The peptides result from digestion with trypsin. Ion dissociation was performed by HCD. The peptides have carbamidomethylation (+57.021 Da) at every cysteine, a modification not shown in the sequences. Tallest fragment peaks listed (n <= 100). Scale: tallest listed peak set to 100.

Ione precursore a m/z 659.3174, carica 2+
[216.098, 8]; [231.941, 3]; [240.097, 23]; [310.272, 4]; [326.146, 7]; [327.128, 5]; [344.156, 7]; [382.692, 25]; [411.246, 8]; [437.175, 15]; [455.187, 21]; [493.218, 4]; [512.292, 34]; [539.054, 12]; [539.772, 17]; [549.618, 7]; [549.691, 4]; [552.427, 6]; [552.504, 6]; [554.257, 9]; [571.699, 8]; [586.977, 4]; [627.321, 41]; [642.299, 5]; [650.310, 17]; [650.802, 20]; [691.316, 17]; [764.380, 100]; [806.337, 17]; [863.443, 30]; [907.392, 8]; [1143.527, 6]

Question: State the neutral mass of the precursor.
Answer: Neutral mass = 2 × (m/z − 1.00728) = 1316.620 Da.

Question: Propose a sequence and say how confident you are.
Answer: (-17.03)-QQSQVHDTHVR
P(correct): 99%
Lower-ranked matches: none

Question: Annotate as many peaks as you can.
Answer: int. QS = 216.10; b2 = 240.10; int. QSQ-18 = 326.15; b3 = 327.13; int. QSQ = 344.16; y6^2+ = 382.69; y3 = 411.25; b4-18 = 437.18; b4 = 455.19; y4 = 512.29; y9^2+ = 539.77; b5 = 554.26; y5 = 627.32; p-18^2+ = 650.31; p-17^2+ = 650.80; b6 = 691.32; y6 = 764.38; b7 = 806.34; y7 = 863.44; b8 = 907.39; b10 = 1143.53